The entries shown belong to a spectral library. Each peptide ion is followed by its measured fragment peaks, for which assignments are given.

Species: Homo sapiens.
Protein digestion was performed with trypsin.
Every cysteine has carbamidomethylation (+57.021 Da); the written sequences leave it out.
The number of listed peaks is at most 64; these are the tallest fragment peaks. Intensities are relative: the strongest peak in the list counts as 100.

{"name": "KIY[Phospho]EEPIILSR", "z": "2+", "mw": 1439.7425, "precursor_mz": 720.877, "Mz": [130.216,139.786,144.509,152.007,183.715,262.639,278.124,297.621,323.245,329.122,349.570,358.343,375.230,398.648,403.603,414.516,416.508,420.576,444.176,454.041,526.407,534.710,590.238,608.263,615.517,672.853,676.130,698.451,698.472,712.362,712.399,715.312,716.400,723.449,726.922,737.357,743.302,748.927,755.198,760.721,823.600,825.332,827.495,827.518,828.609,842.422,860.236,953.643,999.776,1006.825,1038.123,1162.528,1181.565,1189.424,1198.800,1199.569,1205.256,1221.464,1312.638,1322.644,1345.601,1376.104,1454.276,1654.747], "I": [11.4,10.9,10.0,11.8,9.5,11.4,10.9,11.8,15.6,78.2,10.4,10.0,59.2,10.9,16.6,10.0,15.2,11.4,10.0,10.0,12.3,90.5,100.0,93.8,9.5,86.2,10.9,26.5,39.8,78.7,58.3,75.3,11.8,30.8,24.2,50.2,62.1,9.5,87.2,10.4,9.5,69.7,36.5,61.1,66.3,54.5,9.5,10.0,69.2,12.3,9.5,51.6,34.1,10.0,18.5,32.7,13.7,43.6,25.1,31.8,14.7,10.9,10.0,10.9], "ann": ["","","","","","","","","","","","","y3","","","","","","","","","","","","","","","y6","","prec-NH3^2+","","","","","","","b5","","","","","","y7","","","","","","","","","","y9-H2O","","","y9","","","y10","","","","",""]}
Confidence: very high